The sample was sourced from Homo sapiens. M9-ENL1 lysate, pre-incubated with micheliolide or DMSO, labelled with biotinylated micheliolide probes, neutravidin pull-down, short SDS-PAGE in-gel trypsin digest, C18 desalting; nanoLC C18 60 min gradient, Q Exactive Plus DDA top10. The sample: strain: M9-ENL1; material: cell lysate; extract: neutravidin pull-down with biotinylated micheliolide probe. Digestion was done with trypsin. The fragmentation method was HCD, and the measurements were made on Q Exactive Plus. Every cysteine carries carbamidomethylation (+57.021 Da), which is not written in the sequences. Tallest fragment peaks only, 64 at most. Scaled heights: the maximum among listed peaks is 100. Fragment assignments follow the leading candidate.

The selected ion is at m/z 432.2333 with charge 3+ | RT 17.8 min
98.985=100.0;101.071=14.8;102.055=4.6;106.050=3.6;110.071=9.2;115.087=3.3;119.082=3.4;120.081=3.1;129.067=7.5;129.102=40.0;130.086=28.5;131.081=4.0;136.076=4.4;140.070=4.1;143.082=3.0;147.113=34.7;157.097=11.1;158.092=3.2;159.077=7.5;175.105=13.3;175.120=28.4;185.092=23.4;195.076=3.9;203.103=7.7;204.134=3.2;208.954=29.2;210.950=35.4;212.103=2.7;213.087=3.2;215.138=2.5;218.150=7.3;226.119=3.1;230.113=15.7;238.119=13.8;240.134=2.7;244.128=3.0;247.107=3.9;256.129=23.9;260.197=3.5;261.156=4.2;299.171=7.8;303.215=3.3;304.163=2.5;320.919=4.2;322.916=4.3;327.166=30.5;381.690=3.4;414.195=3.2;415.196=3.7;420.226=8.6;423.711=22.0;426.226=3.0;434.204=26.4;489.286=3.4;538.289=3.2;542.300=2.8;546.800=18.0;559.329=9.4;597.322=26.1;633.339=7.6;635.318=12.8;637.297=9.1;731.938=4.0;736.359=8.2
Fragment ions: 175.120 y1; 303.215 y2; 559.329 y4; 489.286 y7^2; 546.800 y8^2; 597.322 y9^2; 203.103 b2; 637.297 b5; 736.359 b6; 158.092 y1-17; 542.300 y4-17; 538.289 y8-17^2; 185.092 b2-18; 423.711 b7-18^2; 175.105 a2; 426.226 prec-18^3; 101.071 imm. Q; 136.076 imm. Y
ID: TTDRYVQQKR (high, 99%)
Mods: none
Formula: C54H91N19O18
Calculated monoisotopic mass: 1293.6789 Da
Error: -0.7 ppm
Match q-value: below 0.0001
Observed mass: 1293.678 Da